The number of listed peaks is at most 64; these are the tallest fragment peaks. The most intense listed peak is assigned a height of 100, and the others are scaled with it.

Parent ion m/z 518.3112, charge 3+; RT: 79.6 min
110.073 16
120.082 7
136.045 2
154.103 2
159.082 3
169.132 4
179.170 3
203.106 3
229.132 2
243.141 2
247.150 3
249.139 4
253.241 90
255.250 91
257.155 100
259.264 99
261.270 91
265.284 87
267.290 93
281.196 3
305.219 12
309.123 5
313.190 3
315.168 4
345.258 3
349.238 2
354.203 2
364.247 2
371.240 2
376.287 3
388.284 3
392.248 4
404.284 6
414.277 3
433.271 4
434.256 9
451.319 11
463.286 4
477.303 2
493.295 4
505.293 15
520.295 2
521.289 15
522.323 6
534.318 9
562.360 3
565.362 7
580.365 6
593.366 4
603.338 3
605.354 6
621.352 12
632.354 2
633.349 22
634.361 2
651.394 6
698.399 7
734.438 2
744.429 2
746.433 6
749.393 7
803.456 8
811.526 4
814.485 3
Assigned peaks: 434.256 -> b1+ | 451.319 -> y1+ | 477.303 -> a2+ | 505.293 -> b2+ | 580.365 -> y2+ | 605.354 -> a3+ | 633.349 -> b3+ | 651.394 -> y3+ | 746.433 -> b4+ | 803.456 -> b5+
Plausible peptides: {"(tmtpro)-EAQLGVAEK(tmtpro)": "90%"}
Calculated monoisotopic mass: 1551.9118 Da
Share of listed intensity explained: 10%
Measured neutral mass: 1551.912 Da

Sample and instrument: Origin (species): Cricetulus griseus. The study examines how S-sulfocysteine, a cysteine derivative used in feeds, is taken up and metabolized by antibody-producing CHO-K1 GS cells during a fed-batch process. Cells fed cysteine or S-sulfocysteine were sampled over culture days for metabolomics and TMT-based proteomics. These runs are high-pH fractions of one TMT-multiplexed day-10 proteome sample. Experimental condition: run type: fraction series; strain: CHO-K1 GS; material: cells; extract: tryptic peptides, high pH reversed-phase fraction; fraction: fraction 2. enzyme=trypsin. The spectra were recorded on timsTOF Pro.